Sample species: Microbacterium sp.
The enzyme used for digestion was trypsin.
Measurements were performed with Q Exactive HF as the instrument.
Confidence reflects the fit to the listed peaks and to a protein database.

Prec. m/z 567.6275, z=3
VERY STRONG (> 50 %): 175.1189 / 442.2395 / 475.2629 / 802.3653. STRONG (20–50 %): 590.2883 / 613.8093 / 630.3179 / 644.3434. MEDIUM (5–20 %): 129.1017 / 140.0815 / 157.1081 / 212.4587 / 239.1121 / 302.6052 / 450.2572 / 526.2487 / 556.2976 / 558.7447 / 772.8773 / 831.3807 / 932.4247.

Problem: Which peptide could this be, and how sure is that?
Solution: RIGDTTVRPDDAQTR
Estimated probability: 0.99
Other candidates: none close

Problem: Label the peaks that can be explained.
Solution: y1-H2O at 157.1081, y1 at 175.1189, b4 at 442.2395, b8++ at 450.2572, y4 at 475.2629, b10++ at 556.2976, y5 at 590.2883, b11++ at 613.8093, y11++ at 630.3179, b6 at 644.3434, y14++ at 772.8773, y7 at 802.3653

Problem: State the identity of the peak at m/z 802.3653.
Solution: You are looking at y7 at m/z 802.3653, which corresponds to the last 7 residues (PDDAQTR), charge 1+.

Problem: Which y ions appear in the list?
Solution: y1, y4, y5, y7, y11 and y14.

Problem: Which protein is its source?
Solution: 50S ribosomal protein L30 (rpmD, A0ACD4B4B2, Microbacterium maritypicum), residues 31 to 45.